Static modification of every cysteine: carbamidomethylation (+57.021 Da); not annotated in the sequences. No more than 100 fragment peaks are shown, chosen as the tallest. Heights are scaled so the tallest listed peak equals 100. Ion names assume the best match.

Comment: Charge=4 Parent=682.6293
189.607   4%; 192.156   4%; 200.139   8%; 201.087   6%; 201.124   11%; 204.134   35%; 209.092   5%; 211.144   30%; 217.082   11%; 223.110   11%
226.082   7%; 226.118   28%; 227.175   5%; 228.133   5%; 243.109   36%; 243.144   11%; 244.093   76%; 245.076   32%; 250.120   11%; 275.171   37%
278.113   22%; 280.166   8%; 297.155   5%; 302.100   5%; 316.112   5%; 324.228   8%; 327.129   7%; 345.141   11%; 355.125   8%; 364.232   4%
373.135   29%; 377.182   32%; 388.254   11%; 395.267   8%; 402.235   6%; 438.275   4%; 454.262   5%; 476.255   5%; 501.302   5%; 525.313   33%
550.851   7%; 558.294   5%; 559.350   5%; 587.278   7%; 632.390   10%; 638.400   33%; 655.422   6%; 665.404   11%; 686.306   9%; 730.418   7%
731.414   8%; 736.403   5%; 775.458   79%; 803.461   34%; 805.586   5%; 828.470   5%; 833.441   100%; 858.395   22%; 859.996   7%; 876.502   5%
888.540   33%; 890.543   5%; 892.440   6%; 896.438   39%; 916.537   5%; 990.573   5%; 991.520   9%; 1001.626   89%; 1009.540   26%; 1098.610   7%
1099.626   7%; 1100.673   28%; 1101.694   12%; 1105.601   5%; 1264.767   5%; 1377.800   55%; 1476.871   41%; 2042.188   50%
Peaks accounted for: 204.134 is y2+ | 275.171 is y3+ | 388.254 is y4+ | 525.313 is y5+ | 638.400 is y6+ | 775.458 is y7+ | 888.540 is y8+ | 1001.626 is y9+ | 550.851 is y10++ | 632.390 is y11++ | 1377.800 is y12+ | 1476.871 is y13+ | 859.996 is y15++ | 916.537 is y16++ | 2042.188 is y18+ | 244.093 is b3+ | 373.135 is b4+ | 686.306 is b7+ | 896.438 is b9+ | 1009.540 is b10+ | 730.418 is y13-NH3++ | 226.082 is b3-H2O+ | 355.125 is b4-H2O+ | 991.520 is b10-H2O+ | 345.141 is a4+ | 200.139 is internal LN-CO | 201.087 is internal EA | 211.144 is internal PL | 217.082 is internal DE-CO | 227.175 is internal LL | 228.133 is internal LN | 243.109 is internal NQ | 243.144 is internal NK | 245.076 is internal DE | 250.120 is internal NY-CO | 278.113 is internal NY | 302.100 is internal GDE | 316.112 is internal DEA | 324.228 is internal PLL | 364.232 is internal LLH | 377.182 is internal VNY
Possible sequences:
  AGDEANKPLLNQVNYVLLHLHLAGK	99%
Elemental formula: C123H199N35O35
Calculated monoisotopic mass: 2726.4868 Da
Bonds covered: 17 of 24
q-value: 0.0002
Species: Nitrososphaera viennensis
Observed mass: 2726.488 Da
Order taken from the database: A1-D3, A5-K7, P8-L9, N11-Q12, G24-K25

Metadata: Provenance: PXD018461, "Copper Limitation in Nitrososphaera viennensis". The specimen is from Nitrososphaera viennensis EN76. Sample details: strain: EN76; material: cells; treatment: copper limitation (TETA chelator); time: 13 days; extract: TRIzol protein extract. Cleavage enzyme: trypsin. Acquired on Q Exactive Plus. These are deconvoluted peaks, so an ion of higher charge, the precursor included, can appear at its 1+ m/z.